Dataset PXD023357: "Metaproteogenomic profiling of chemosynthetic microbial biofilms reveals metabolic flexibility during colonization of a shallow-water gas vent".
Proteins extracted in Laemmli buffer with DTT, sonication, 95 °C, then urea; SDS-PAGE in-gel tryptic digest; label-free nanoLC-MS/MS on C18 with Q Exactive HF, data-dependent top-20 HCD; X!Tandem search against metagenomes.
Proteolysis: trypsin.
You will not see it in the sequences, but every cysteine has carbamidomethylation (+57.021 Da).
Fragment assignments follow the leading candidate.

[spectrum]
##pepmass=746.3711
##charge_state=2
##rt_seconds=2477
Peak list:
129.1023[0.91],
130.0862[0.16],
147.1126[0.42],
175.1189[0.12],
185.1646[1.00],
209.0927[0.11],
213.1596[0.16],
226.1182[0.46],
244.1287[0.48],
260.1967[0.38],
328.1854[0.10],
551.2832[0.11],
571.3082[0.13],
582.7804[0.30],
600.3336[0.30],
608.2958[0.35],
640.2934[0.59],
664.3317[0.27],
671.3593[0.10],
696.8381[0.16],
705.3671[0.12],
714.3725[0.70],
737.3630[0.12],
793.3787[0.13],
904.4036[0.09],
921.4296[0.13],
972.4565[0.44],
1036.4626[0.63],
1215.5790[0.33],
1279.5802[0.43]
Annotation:
129.1023 → y1-H2O
130.0862 → y1-NH3
147.1126 → y1
185.1646 → a2
213.1596 → b2
244.1287 → int. DK
260.1967 → y2
328.1854 → b3
571.3082 → b5
582.7804 → y10++
600.3336 → y6-CH4SO
608.2958 → y11-CH4SO++
640.2934 → y11++
664.3317 → y6
696.8381 → y12++
714.3725 → prec-CH4SO++
737.3630 → prec-H2O++
793.3787 → y7
904.4036 → y8-NH3
921.4296 → y8
972.4565 → y9-CH4SO
1036.4626 → y9
1215.5790 → y11-CH4SO
1279.5802 → y11
Plausible peptides: {"VIDKDQEGAM[Oxidation]ELK": 0.99}
Chemical formula: C62H106N16O24S
Calculated mass: 1490.7287 Da
Precursor error: -0.7 ppm
Explained intensity: 90%
Backbone bonds with an ion: 9 of 12
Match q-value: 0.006